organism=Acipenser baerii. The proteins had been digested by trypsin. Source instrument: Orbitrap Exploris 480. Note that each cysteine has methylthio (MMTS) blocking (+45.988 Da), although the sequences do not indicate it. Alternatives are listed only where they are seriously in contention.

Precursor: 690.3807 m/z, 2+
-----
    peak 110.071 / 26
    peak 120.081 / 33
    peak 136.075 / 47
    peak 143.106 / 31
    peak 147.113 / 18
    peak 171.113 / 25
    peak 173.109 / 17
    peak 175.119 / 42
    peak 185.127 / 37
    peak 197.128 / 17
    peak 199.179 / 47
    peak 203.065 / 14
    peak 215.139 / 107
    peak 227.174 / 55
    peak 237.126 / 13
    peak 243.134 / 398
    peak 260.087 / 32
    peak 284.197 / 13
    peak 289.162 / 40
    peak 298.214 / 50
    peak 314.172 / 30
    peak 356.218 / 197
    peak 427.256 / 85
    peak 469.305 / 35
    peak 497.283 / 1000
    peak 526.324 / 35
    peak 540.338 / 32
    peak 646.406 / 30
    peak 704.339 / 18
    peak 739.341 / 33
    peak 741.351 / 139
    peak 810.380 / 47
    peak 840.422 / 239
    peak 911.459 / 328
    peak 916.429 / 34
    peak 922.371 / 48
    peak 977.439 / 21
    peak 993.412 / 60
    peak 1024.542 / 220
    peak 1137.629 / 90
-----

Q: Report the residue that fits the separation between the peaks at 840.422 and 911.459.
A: Taking the difference yields 71.037, in agreement with alanine (A), residue mass 71.037.

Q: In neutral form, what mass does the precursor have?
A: A neutral mass of 1378.747 Da follows from (m/z − 1.00728) × 2.

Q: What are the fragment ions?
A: {"171.11": "internal-AV", "175.12": "y1", "185.13": "internal-LA", "199.18": "internal-IL-CO", "215.14": "a2", "227.17": "internal-IL", "243.13": "b2", "284.20": "internal-LAV", "298.21": "internal-ILA", "356.22": "b3", "427.26": "internal-EILA", "469.31": "b4", "497.28": "y4", "540.34": "b5", "741.35": "y6", "840.42": "y7", "911.46": "y8", "1024.54": "y9", "1137.63": "y10"}

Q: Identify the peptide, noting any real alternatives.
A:
1. LEILAVEDPPQR (very high)

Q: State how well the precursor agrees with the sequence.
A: That is an error of +0.9 ppm, since the calculated m/z is 690.3801.

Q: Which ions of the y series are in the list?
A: y1, y4, y6, y7, y8, y9 and y10.